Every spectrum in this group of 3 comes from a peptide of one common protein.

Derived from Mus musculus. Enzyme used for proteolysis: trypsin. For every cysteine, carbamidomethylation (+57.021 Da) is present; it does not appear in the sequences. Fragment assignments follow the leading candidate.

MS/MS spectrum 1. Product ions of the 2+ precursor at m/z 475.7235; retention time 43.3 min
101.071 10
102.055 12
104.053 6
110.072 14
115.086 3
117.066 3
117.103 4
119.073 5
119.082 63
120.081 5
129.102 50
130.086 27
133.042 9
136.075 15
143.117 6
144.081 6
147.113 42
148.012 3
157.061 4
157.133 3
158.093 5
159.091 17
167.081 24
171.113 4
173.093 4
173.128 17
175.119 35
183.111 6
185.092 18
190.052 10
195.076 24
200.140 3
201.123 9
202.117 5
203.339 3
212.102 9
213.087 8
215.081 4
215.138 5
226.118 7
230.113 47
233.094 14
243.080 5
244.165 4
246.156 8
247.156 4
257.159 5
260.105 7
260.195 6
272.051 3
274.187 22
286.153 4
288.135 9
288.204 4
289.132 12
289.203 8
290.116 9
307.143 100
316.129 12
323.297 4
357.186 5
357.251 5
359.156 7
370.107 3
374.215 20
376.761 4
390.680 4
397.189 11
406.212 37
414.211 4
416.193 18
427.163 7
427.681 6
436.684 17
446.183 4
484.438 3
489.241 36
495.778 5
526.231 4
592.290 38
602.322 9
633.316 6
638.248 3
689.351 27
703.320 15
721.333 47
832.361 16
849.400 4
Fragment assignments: 147.113 -> y(1)+ +K, 307.143 -> y(2)+ +C, 406.212 -> y(3)+ +V, 592.290 -> y(4)+ +W, 721.333 -> y(5)+ +E, 849.400 -> y(6)+ +Q, 230.113 -> b(2)+ +TQ, 359.156 -> b(3)+ +E, 129.102 -> y(1)-H2O+, 130.086 -> y(1)-NH3+, 289.132 -> y(2)-H2O+, 290.116 -> y(2)-NH3+, 288.135 -> y(4)-NH3++, 703.320 -> y(5)-H2O+, 832.361 -> y(6)-NH3+, 416.193 -> y(6)-H2O++, 212.102 -> b(2)-H2O+, 213.087 -> b(2)-NH3+, 202.117 -> a(2)+, 446.183 -> int. WVC, 101.071 -> Imm-Q, 102.055 -> Imm-E, 133.042 -> Imm-C(cam), 159.091 -> Imm-W
Matches:
* TQEWVCK - secure

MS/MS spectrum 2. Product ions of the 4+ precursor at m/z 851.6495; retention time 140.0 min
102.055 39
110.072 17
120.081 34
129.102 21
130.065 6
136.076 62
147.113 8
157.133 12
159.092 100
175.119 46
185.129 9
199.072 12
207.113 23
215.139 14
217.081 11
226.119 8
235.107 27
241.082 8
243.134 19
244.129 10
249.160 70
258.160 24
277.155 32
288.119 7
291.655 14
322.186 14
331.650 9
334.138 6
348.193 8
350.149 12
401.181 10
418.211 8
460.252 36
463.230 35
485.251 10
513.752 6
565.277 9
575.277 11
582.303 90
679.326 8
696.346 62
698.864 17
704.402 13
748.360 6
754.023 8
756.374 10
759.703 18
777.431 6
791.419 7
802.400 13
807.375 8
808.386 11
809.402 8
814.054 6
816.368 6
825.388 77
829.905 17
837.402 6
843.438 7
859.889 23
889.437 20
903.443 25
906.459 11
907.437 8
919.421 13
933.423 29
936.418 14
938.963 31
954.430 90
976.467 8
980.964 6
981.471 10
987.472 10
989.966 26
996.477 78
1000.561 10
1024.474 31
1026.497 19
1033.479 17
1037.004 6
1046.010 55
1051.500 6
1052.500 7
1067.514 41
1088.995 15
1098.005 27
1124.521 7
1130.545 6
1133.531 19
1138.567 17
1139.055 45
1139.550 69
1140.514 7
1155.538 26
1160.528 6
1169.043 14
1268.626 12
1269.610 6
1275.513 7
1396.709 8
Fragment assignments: 175.119 -> y(1)+ +R, 322.186 -> y(2)+ +F, 485.251 -> y(3)+ +Y, 582.303 -> y(4)+ +P, 291.655 -> y(4)++, 696.346 -> y(5)+ +N, 825.388 -> y(6)+ +E, 954.430 -> y(7)+ +E, 1067.514 -> y(8)+ +L, 1138.567 -> y(9)+ +A, 235.107 -> b(2)+ +SF, 348.193 -> b(3)+ +L, 704.402 -> b(6)+ +DKL, 906.459 -> b(8)+ +SD, 859.889 -> b(14)++, 933.423 -> b(15)++ +F, 989.966 -> b(16)++ +L, 1033.479 -> b(17)++ +S, 1098.005 -> b(18)++ +E, 1133.531 -> b(19)++ +A, 1169.043 -> b(20)++ +A, 565.277 -> y(4)-NH3+, 679.326 -> y(5)-NH3+, 807.375 -> y(6)-H2O+, 936.418 -> y(7)-H2O+, 889.437 -> b(8)-NH3+, 1051.500 -> b(9)-H2O+, 1052.500 -> b(9)-NH3+, 980.964 -> b(16)-H2O++, 1024.474 -> b(17)-H2O++, 1088.995 -> b(18)-H2O++, 1124.521 -> b(19)-H2O++, 1160.528 -> b(20)-NH3++, 207.113 -> a(2)+, 157.133 -> int. AL-CO, 185.129 -> int. AL, 199.072 -> int. SE-H2O, 215.139 -> int. LE-CO, 217.081 -> int. SE, 243.134 -> int. LE, 244.129 -> int. DK, 288.119 -> int. SEA, 334.138 -> int. ADF, 102.055 -> Imm-E, 110.072 -> Imm-H, 120.081 -> Imm-F, 136.076 -> Imm-Y, 981.471 -> b(16)-H2O++ M+1
Matches:
* SFLDKLSDYYYHADFLSEAALEENPYFR - secure
Probably co-isolated: LYWVDAFFDKIEHSNLDGLDR, 3+, precursor 851.75. Ions: 277.155 -> b(2)+, 460.252 -> y(4)+, 575.277 -> y(5)+, 1026.497 -> y(9)+, 1155.538 -> y(10)+, 1268.626 -> y(11)+, 1396.709 -> y(12)+

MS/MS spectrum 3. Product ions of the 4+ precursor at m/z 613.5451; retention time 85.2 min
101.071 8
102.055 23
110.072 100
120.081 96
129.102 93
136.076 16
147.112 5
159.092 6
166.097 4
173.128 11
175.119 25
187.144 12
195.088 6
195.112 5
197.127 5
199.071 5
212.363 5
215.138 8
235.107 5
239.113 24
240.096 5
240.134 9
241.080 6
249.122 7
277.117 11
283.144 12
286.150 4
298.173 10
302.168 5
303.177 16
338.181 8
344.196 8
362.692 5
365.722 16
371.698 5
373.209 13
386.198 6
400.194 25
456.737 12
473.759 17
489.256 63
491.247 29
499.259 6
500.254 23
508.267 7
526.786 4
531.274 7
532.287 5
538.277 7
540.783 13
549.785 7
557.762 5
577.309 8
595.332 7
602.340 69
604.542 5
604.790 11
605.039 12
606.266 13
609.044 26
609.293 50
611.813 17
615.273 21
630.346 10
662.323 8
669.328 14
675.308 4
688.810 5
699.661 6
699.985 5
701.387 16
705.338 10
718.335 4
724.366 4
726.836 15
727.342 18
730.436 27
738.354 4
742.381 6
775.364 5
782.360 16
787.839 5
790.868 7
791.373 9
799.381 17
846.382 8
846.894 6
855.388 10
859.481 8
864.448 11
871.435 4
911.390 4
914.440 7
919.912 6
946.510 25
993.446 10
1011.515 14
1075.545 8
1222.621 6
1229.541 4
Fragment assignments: 175.119 -> y(1)+ +R, 303.177 -> y(2)+ +Q, 489.256 -> y(3)+ +W, 602.340 -> y(4)+ +L, 730.436 -> y(5)+ +K, 365.722 -> y(5)++, 859.481 -> y(6)+ +E, 946.510 -> y(7)+ +S, 473.759 -> y(7)++, 1075.545 -> y(8)+ +E, 538.277 -> y(8)++, 1222.621 -> y(9)+ +F, 611.813 -> y(9)++, 669.328 -> y(10)++ +D, 726.836 -> y(11)++ +D, 790.868 -> y(12)++ +Q, 855.388 -> y(13)++ +E, 919.912 -> y(14)++ +E, 993.446 -> y(15)++ +F, 705.338 -> y(16)+++ +K, 738.354 -> y(17)+++ +V, 239.113 -> b(2)+ +HT, 338.181 -> b(3)+ +V, 742.381 -> b(6)+ +KFE, 371.698 -> b(6)++, 871.435 -> b(7)+ +E, 557.762 -> b(9)++ +QD, 1229.541 -> b(10)+ +D, 615.273 -> b(10)++, 688.810 -> b(11)++ +F, 286.150 -> y(2)-NH3+, 782.360 -> y(12)-NH3++, 846.382 -> y(13)-H2O++, 595.332 -> b(5)-H2O+, 298.173 -> b(5)-H2O++, 362.692 -> b(6)-H2O++, 491.247 -> b(8)-H2O++, 606.266 -> b(10)-H2O++, 787.839 -> b(13)-H2O++, 609.044 -> p-H2O++++, 609.293 -> p-NH3++++, 249.122 -> int. FE-CO, 277.117 -> int. FE, 101.071 -> Imm-Q, 102.055 -> Imm-E, 110.072 -> Imm-H, 120.081 -> Imm-F, 159.092 -> Imm-W, 727.342 -> y(11)++ M+1, 791.373 -> y(12)++ M+1
Matches:
* HTVKFEEQDDFESEKLWQR - secure

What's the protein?
Oxysterol-binding protein-related protein 8 (Osbpl8, B9EJ86).

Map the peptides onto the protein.
SFLDKLSDYYYHADFLSEAALEENPYFR (434-461), HTVKFEEQDDFESEKLWQR (671-689), TQEWVCK (724-730).

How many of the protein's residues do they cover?
54 of 889 amino acid residues (6%).